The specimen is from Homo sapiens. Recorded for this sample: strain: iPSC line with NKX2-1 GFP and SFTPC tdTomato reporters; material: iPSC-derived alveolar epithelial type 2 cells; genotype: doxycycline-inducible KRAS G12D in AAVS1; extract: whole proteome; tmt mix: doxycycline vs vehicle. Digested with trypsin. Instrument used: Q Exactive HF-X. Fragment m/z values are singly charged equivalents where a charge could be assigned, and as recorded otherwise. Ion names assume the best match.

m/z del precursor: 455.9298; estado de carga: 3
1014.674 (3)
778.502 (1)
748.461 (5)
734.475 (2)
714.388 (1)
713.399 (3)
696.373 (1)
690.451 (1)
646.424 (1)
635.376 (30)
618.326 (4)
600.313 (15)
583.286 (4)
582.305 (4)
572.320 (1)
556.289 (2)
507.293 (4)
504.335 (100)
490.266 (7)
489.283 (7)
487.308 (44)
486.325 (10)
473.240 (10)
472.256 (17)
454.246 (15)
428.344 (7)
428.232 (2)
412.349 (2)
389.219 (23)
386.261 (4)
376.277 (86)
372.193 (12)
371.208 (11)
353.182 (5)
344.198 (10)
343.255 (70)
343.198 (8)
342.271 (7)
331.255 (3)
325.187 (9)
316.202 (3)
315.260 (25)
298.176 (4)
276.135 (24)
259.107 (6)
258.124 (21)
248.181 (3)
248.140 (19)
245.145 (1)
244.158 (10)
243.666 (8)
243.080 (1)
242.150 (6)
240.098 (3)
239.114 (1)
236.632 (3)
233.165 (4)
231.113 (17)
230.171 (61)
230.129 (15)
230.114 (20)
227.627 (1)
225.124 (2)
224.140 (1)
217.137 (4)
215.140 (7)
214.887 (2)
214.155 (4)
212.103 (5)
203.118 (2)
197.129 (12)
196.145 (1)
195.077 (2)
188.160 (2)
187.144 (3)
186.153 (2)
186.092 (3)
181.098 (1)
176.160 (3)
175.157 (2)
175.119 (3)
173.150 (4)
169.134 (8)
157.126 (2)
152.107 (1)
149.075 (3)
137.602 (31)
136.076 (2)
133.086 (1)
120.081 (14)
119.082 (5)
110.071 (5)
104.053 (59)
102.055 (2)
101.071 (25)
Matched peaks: 376.28 y1 +K[+229.1629], 504.34 y2 +Q, 635.38 y3 +M, 748.46 y4 +L, 489.28 y6^2 +TQ, 276.14 b2 +QF, 389.22 b3 +L, 490.27 b4 +T, 618.33 b5 +Q, 486.33 y2-18, 487.31 y2-17, 244.16 y2-17^2, 258.12 b2-18, 259.11 b2-17, 371.21 b3-18, 372.19 b3-17, 472.26 b4-18, 473.24 b4-17, 600.31 b5-18, 713.40 b6-18, 714.39 b6-17, 101.07 a1, 248.14 a2, 187.14 int LT-28, 197.13 int LT-18, 212.10 int TQ-18, 214.16 int QL-28, 215.14 int LT, 230.11 int TQ, 242.15 int QL, 325.19 int LTQ-18, 343.20 int LTQ, 104.05 imm. M, 120.08 imm. F, 230.17 cleaved tag
Call: QFLTQLMQK[+229.1629]
P(correct): 0.99
Alternatives: none found
Modifications: a TMT 6/10/11-plex tag on K9
Chemical formula: C59[13C]4H105N14[15N]O16S
Calculated monoisotopic mass: 1364.7689 Da
Backbone bonds with an ion: 7 of 8
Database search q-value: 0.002
Source protein: Splicing factor 3A subunit 1 (SF3A1, Q15459)
Protein's organism: Homo sapiens